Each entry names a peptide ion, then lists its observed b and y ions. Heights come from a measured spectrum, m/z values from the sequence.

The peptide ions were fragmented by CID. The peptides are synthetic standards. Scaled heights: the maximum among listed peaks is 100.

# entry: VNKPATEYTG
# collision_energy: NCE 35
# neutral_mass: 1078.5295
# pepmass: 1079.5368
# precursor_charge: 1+
# | mass/charge | RelativeIntensity | ion
----- | ----- | ----- | -----
1 | 342.214 | 1 | b3
2 | 439.266 | 3 | b4
3 | 469.193 | 1 | y4
4 | 510.303 | 5 | b5
5 | 570.241 | 1 | y5
6 | 611.351 | 7 | b6
7 | 641.278 | 3 | y6
8 | 738.330 | 100 | y7
9 | 740.394 | 39 | b7
10 | 866.425 | 38 | y8
11 | 903.457 | 49 | b8
12 | 980.468 | 6 | y9
13 | 1004.505 | 46 | b9

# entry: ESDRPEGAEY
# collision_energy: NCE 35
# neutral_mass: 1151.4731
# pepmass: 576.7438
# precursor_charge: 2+
# | mass/charge | RelativeIntensity | ion
----- | ----- | ----- | -----
1 | 182.081 | 41 | y1
2 | 217.082 | 2 | b2
3 | 293.135 | 62 | b5++
4 | 311.124 | 22 | y2
5 | 332.109 | 1 | b3
6 | 357.656 | 1 | b6++
7 | 382.161 | 5 | y3
8 | 386.167 | 1 | b7++
9 | 411.193 | 1 | y7++
10 | 421.686 | 9 | b8++
11 | 439.182 | 12 | y4
12 | 468.707 | 1 | y8++
13 | 486.207 | 100 | b9++
14 | 488.210 | 16 | b4
15 | 512.223 | 1 | y9++
16 | 585.263 | 1 | b5
17 | 665.278 | 23 | y6
18 | 714.305 | 13 | b6
19 | 771.327 | 4 | b7
20 | 821.379 | 6 | y7
21 | 842.364 | 48 | b8
22 | 936.406 | 6 | y8
23 | 971.406 | 57 | b9
24 | 1023.438 | 1 | y9

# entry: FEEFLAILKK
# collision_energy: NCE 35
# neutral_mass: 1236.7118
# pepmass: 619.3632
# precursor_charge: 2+
# | mass/charge | RelativeIntensity | ion
----- | ----- | ----- | -----
1 | 275.208 | 7 | y2
2 | 277.118 | 43 | b2
3 | 286.710 | 1 | y5++
4 | 343.252 | 1 | y6++
5 | 388.292 | 20 | y3
6 | 406.161 | 22 | b3
7 | 481.308 | 25 | y8++
8 | 501.376 | 21 | y4
9 | 545.829 | 20 | y9++
10 | 546.310 | 20 | b9++
11 | 553.229 | 9 | b4
12 | 572.413 | 48 | y5
13 | 666.313 | 7 | b5
14 | 685.497 | 39 | y6
15 | 737.350 | 15 | b6
16 | 832.565 | 55 | y7
17 | 850.435 | 21 | b7
18 | 961.608 | 100 | y8
19 | 963.519 | 15 | b8
20 | 1090.651 | 7 | y9
21 | 1091.614 | 6 | b9

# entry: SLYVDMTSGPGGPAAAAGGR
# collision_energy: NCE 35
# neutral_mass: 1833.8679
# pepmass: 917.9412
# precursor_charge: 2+
# | mass/charge | RelativeIntensity | ion
----- | ----- | ----- | -----
1 | 289.162 | 6 | y3
2 | 360.199 | 14 | y4
3 | 364.187 | 5 | b3
4 | 392.707 | 1 | y10++
5 | 431.236 | 20 | y5
6 | 441.233 | 1 | y11++
7 | 463.255 | 3 | b4
8 | 502.273 | 15 | y6
9 | 513.260 | 1 | y13++
10 | 563.784 | 1 | y14++
11 | 573.310 | 1 | y7
12 | 578.282 | 4 | b5
13 | 629.304 | 2 | y15++
14 | 670.363 | 31 | y8
15 | 709.323 | 8 | b6
16 | 727.385 | 27 | y9
17 | 736.352 | 10 | y17++
18 | 784.406 | 8 | y10
19 | 810.370 | 14 | b7
20 | 817.883 | 20 | y18++
21 | 874.425 | 2 | y19++
22 | 881.459 | 100 | y11
23 | 897.402 | 11 | b8
24 | 938.480 | 88 | y12
25 | 954.424 | 14 | b9
26 | 1025.512 | 60 | y13
27 | 1051.476 | 2 | b10
28 | 1108.498 | 8 | b11
29 | 1126.560 | 34 | y14
30 | 1165.519 | 15 | b12
31 | 1257.600 | 14 | y15
32 | 1262.572 | 1 | b13
33 | 1333.609 | 11 | b14
34 | 1372.627 | 20 | y16
35 | 1404.646 | 15 | b15
36 | 1471.696 | 4 | y17
37 | 1475.683 | 13 | b16
38 | 1546.721 | 17 | b17
39 | 1603.742 | 4 | b18
40 | 1660.764 | 3 | b19

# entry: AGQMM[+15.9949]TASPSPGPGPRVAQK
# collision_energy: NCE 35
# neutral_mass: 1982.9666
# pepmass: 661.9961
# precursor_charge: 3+
# | mass/charge | RelativeIntensity | ion
----- | ----- | ----- | -----
1 | 223.142 | 1 | y4++
2 | 257.124 | 10 | b3
3 | 275.171 | 1 | y2
4 | 301.193 | 1 | y5++
5 | 346.208 | 1 | y3
6 | 349.719 | 1 | y6++
7 | 378.230 | 1 | y7++
8 | 388.165 | 8 | b4
9 | 426.756 | 3 | y8++
10 | 445.277 | 1 | y4
11 | 455.267 | 1 | y9++
12 | 503.793 | 33 | y10++
13 | 535.200 | 13 | b5
14 | 547.309 | 5 | y11++
15 | 595.836 | 100 | y12++
16 | 601.378 | 4 | y5
17 | 636.248 | 9 | b6
18 | 639.352 | 66 | y13++
19 | 674.870 | 31 | y14++
20 | 698.431 | 1 | y6
21 | 707.285 | 10 | b7
22 | 725.394 | 89 | y15++
23 | 755.452 | 1 | y7
24 | 770.356 | 1 | b16++
25 | 794.317 | 9 | b8
26 | 798.912 | 91 | y16++
27 | 819.890 | 1 | b17++
28 | 852.505 | 1 | y8
29 | 855.409 | 24 | b18++
30 | 864.432 | 79 | y17++
31 | 891.370 | 1 | b9
32 | 909.526 | 1 | y9
33 | 919.438 | 5 | b19++
34 | 928.461 | 4 | y18++
35 | 956.972 | 1 | y19++
36 | 978.402 | 4 | b10
37 | 1006.579 | 2 | y10
38 | 1075.455 | 1 | b11
39 | 1093.611 | 1 | y11
40 | 1132.476 | 1 | b12
41 | 1190.664 | 1 | y12
42 | 1286.550 | 1 | b14
43 | 1348.733 | 1 | y14

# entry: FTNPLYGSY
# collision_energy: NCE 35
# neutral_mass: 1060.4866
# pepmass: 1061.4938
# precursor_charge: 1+
# | mass/charge | RelativeIntensity | ion
----- | ----- | ----- | -----
1 | 363.166 | 1 | b3
2 | 460.219 | 3 | b4
3 | 489.198 | 5 | y4
4 | 573.303 | 15 | b5
5 | 602.282 | 1 | y5
6 | 699.335 | 100 | y6
7 | 736.366 | 72 | b6
8 | 793.388 | 24 | b7
9 | 813.378 | 21 | y7
10 | 880.420 | 61 | b8
11 | 914.425 | 1 | y8

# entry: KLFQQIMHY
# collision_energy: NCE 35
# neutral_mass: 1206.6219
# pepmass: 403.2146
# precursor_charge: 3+
# | mass/charge | RelativeIntensity | ion
----- | ----- | ----- | -----
1 | 182.081 | 6 | y1
2 | 195.131 | 1 | b3++
3 | 225.594 | 2 | y3++
4 | 242.186 | 13 | b2
5 | 259.160 | 13 | b4++
6 | 282.136 | 9 | y4++
7 | 319.140 | 5 | y2
8 | 323.190 | 37 | b5++
9 | 346.165 | 13 | y5++
10 | 379.732 | 18 | b6++
11 | 389.255 | 12 | b3
12 | 410.195 | 2 | y6++
13 | 445.252 | 2 | b7++
14 | 450.181 | 100 | y3
15 | 483.729 | 12 | y7++
16 | 513.781 | 3 | b8++
17 | 517.313 | 14 | b4
18 | 540.271 | 2 | y8++
19 | 563.265 | 53 | y4
20 | 645.372 | 30 | b5
21 | 691.323 | 9 | y5
22 | 758.456 | 1 | b6
23 | 819.382 | 1 | y6
24 | 889.496 | 1 | b7

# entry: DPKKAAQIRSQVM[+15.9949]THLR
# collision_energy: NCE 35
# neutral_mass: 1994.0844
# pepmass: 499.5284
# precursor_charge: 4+
# | mass/charge | RelativeIntensity | ion
----- | ----- | ----- | -----
1 | 157.097 | 1 | b4+++
2 | 171.095 | 1 | b3++
3 | 175.119 | 2 | y1
4 | 180.776 | 1 | b5+++
5 | 213.087 | 2 | b2
6 | 213.135 | 2 | y3++
7 | 225.120 | 1 | y5+++
8 | 247.141 | 1 | b7+++
9 | 258.143 | 1 | y6+++
10 | 263.658 | 1 | y4++
11 | 284.836 | 1 | b8+++
12 | 288.203 | 4 | y2
13 | 300.829 | 1 | y7+++
14 | 306.179 | 1 | b6++
15 | 337.176 | 3 | y5++
16 | 341.182 | 2 | b3
17 | 365.880 | 1 | b10+++
18 | 370.208 | 4 | b7++
19 | 381.873 | 1 | y9+++
20 | 386.710 | 2 | y6++
21 | 408.567 | 1 | b11+++
22 | 419.568 | 1 | y10+++
23 | 425.262 | 5 | y3
24 | 426.751 | 3 | b8++
25 | 441.589 | 4 | b12+++
26 | 450.740 | 10 | y7++
27 | 462.254 | 7 | y11+++
28 | 485.933 | 6 | y12+++
29 | 490.601 | 13 | b13+++
30 | 494.256 | 1 | y8++
31 | 504.801 | 1 | b9++
32 | 509.612 | 17 | y13+++
33 | 526.310 | 12 | y4
34 | 540.314 | 1 | b5
35 | 548.317 | 1 | b10++
36 | 552.310 | 100 | y14+++
37 | 569.970 | 5 | b15+++
38 | 572.306 | 4 | y9++
39 | 595.009 | 8 | y15+++
40 | 607.665 | 2 | b16+++
41 | 611.351 | 2 | b6
42 | 612.346 | 5 | b11++
43 | 627.360 | 4 | y16+++
44 | 628.848 | 7 | y10++
45 | 661.881 | 5 | b12++
46 | 673.345 | 3 | y5
47 | 692.878 | 3 | y11++
48 | 728.396 | 3 | y12++
49 | 735.398 | 1 | b13++
50 | 739.410 | 1 | b7
51 | 763.915 | 6 | y13++
52 | 772.413 | 1 | y6
53 | 785.922 | 1 | b14++
54 | 827.962 | 1 | y14++
55 | 852.494 | 1 | b8
56 | 854.452 | 1 | b15++
57 | 900.472 | 1 | y7
58 | 987.504 | 1 | y8

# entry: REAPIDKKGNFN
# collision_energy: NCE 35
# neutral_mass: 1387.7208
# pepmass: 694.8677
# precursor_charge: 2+
# | mass/charge | RelativeIntensity | ion
----- | ----- | ----- | -----
1 | 280.129 | 3 | y2
2 | 286.151 | 5 | b2
3 | 357.188 | 8 | b3
4 | 394.172 | 1 | y3
5 | 451.194 | 4 | y4
6 | 454.241 | 2 | b4
7 | 469.775 | 9 | b8++
8 | 498.285 | 4 | b9++
9 | 516.777 | 1 | y9++
10 | 552.296 | 1 | y10++
11 | 555.307 | 21 | b10++
12 | 567.325 | 18 | b5
13 | 579.289 | 21 | y5
14 | 628.841 | 100 | b11++
15 | 682.352 | 91 | b6
16 | 707.383 | 45 | y6
17 | 810.447 | 32 | b7
18 | 822.410 | 7 | y7
19 | 935.495 | 1 | y8
20 | 938.542 | 25 | b8
21 | 995.563 | 5 | b9
22 | 1032.547 | 5 | y9
23 | 1103.584 | 4 | y10
24 | 1109.606 | 2 | b10
25 | 1232.627 | 2 | y11
26 | 1256.675 | 2 | b11

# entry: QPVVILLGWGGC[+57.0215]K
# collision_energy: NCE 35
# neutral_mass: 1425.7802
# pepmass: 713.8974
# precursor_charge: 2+
# | mass/charge | RelativeIntensity | ion
----- | ----- | ----- | -----
1 | 226.119 | 1 | b2
2 | 307.143 | 3 | y2
3 | 325.187 | 2 | b3
4 | 364.165 | 5 | y3
5 | 389.189 | 1 | y7++
6 | 421.186 | 21 | y4
7 | 424.255 | 1 | b4
8 | 445.731 | 1 | y8++
9 | 502.273 | 3 | y9++
10 | 537.340 | 3 | b5
11 | 601.342 | 7 | y11++
12 | 607.266 | 22 | y5
13 | 650.424 | 10 | b6
14 | 664.287 | 100 | y6
15 | 763.508 | 7 | b7
16 | 777.371 | 42 | y7
17 | 820.529 | 4 | b8
18 | 890.455 | 65 | y8
19 | 1003.539 | 26 | y9
20 | 1006.608 | 4 | b9
21 | 1063.630 | 2 | b10
22 | 1102.608 | 6 | y10
23 | 1120.651 | 2 | b11
24 | 1201.676 | 13 | y11
25 | 1280.682 | 2 | b12
26 | 1298.729 | 1 | y12

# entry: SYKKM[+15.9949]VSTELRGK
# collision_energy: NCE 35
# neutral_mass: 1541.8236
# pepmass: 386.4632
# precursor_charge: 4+
# | mass/charge | RelativeIntensity | ion
----- | ----- | ----- | -----
1 | 147.113 | 2 | y1
2 | 158.445 | 1 | y4+++
3 | 169.769 | 1 | b4+++
4 | 180.621 | 1 | y3++
5 | 190.102 | 1 | b3++
6 | 201.459 | 1 | y5+++
7 | 204.134 | 1 | y2
8 | 235.141 | 1 | y6+++
9 | 237.163 | 100 | y4++
10 | 251.103 | 6 | b2
11 | 254.150 | 1 | b4++
12 | 264.152 | 1 | y7+++
13 | 297.175 | 1 | y8+++
14 | 301.685 | 1 | y5++
15 | 314.497 | 2 | b8+++
16 | 327.668 | 3 | b5++
17 | 346.187 | 5 | y9+++
18 | 352.208 | 8 | y6++
19 | 357.511 | 3 | b9+++
20 | 360.235 | 7 | y3
21 | 377.202 | 1 | b6++
22 | 379.198 | 3 | b3
23 | 388.885 | 1 | y10+++
24 | 395.206 | 1 | b10+++
25 | 395.725 | 17 | y7++
26 | 431.583 | 81 | y11+++
27 | 445.259 | 15 | y8++
28 | 447.239 | 4 | b11+++
29 | 466.247 | 8 | b12+++
30 | 471.242 | 6 | b8++
31 | 473.319 | 8 | y4
32 | 485.938 | 38 | y12+++
33 | 507.293 | 5 | b4
34 | 518.776 | 6 | y9++
35 | 535.763 | 34 | b9++
36 | 582.824 | 9 | y10++
37 | 592.305 | 1 | b10++
38 | 602.362 | 5 | y5
39 | 646.871 | 1 | y11++
40 | 654.328 | 1 | b5
41 | 670.356 | 1 | b11++
42 | 698.866 | 1 | b12++
43 | 703.410 | 3 | y6
44 | 728.403 | 1 | y12++
45 | 753.396 | 1 | b6
46 | 790.442 | 1 | y7
47 | 840.428 | 1 | b7
48 | 889.510 | 1 | y8